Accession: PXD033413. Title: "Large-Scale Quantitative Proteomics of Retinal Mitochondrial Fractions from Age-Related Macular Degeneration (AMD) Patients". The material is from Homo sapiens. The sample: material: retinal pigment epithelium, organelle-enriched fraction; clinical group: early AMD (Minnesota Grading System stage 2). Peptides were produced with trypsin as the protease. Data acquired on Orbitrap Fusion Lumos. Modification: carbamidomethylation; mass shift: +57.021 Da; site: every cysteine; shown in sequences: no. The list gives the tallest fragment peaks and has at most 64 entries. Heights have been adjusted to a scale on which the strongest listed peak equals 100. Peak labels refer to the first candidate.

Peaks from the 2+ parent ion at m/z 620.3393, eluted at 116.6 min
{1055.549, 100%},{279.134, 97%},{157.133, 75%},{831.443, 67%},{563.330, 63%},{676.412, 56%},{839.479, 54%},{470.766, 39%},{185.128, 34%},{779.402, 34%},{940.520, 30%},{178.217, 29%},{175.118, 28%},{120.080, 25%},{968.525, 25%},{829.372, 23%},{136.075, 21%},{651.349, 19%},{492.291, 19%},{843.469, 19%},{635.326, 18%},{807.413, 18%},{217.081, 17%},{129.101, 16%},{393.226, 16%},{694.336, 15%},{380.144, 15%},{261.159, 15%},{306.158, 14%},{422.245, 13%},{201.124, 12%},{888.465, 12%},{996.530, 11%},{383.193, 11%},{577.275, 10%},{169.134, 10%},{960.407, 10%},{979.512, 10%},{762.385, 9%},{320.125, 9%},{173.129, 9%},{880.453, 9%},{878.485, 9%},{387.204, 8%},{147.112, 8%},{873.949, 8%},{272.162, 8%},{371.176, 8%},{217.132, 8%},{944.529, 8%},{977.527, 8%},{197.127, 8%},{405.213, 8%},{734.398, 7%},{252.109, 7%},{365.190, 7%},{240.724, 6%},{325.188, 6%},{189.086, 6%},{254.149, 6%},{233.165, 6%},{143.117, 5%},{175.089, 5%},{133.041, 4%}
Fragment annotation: 120.080 is immonium F, 136.075 is immonium Y, 157.133 is a2, 173.129 is internal-LS-CO, 175.118 is y1, 185.128 is b2, 189.086 is internal-SE-CO, 201.124 is internal-LS, 217.081 is internal-SE, 254.149 is b3-H2O, 272.162 is b3, 380.144 is internal-SEY, 383.193 is b4-H2O, 393.226 is y3, 492.291 is y4, 563.330 is y5, 676.412 is y6, 839.479 is y7, 968.525 is y8, 1055.549 is y9
ID: ALSEYLAVFAR
How sure: 99%
Mods: none; Precursor mass error: -1.5 ppm; Bonds covered: 8 of 10; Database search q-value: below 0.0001; Protein: Endoplasmic reticulum protein SC65 (P3H4, Q92791); Residues: 230-240; Neutral mass: 1238.664 Da